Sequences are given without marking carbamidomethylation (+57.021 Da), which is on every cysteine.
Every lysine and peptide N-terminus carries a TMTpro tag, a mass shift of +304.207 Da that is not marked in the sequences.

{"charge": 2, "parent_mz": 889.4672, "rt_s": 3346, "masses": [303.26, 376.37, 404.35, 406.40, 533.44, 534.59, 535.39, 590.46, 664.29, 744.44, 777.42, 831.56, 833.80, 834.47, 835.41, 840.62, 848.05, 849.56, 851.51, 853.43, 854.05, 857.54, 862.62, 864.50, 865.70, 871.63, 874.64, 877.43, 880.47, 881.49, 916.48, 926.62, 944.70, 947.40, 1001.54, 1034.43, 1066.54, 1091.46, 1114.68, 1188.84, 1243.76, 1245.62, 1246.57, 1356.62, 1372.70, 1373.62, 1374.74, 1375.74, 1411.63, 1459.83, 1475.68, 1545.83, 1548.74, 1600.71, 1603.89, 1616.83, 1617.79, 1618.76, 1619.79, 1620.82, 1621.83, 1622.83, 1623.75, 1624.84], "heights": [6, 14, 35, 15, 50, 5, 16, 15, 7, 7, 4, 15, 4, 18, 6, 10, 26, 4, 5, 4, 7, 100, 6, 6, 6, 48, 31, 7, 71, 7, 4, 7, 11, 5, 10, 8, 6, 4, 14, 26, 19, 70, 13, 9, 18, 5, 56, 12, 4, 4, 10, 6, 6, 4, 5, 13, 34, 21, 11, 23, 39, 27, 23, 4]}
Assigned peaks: a1 = 376.37, b1 = 404.35, y4 = 406.40, b2 = 533.44, b2 13C = 534.59, y5 = 535.39, b3 = 590.46, y6 = 664.29, b5 = 744.44, y7 = 777.42, b6 = 831.56, y8 = 834.47, y8 13C = 835.41, precursor-H2O²⁺ = 880.47, b7-H2O = 926.62, b7 = 944.70, b8 = 1001.54, y10 = 1034.43, b9 = 1114.68, y12 = 1188.84, b10 = 1243.76, y13 = 1245.62, y13 13C = 1246.57, b11 = 1372.70, b11 13C = 1373.62, y14 = 1374.74, y14 13C = 1375.74, b12 = 1459.83, b14 = 1603.89
Suggested sequence: VEGPGSLGLEESGSR (0.99)
Mods: only the fixed ones
Elemental formula: C68[13C]7H125N19[15N]2O28
Monoisotopic mass: 1776.9178 Da
Explained intensity: 51%
Source protein: Nuclear inhibitor of protein phosphatase 1 (PPP1R8, Q12972)
Precursor neutral mass: 1776.920 Da

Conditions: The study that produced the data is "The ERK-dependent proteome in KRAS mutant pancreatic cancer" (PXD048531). The biological source of the sample is Homo sapiens. Conditions of this sample: material: cultured cells; health: pancreatic ductal adenocarcinoma (KRAS mutant); extract: total peptides (global proteome); multiplexed conditions: SCH772984 1 uM vs vehicle (DMSO), 1 h and 24 h; fraction: 8. Proteins were proteolysed with trypsin. Data were collected with CID fragmentation on Orbitrap Fusion Lumos. Fragments were measured at unit resolution, so match them within 0.5 m/z.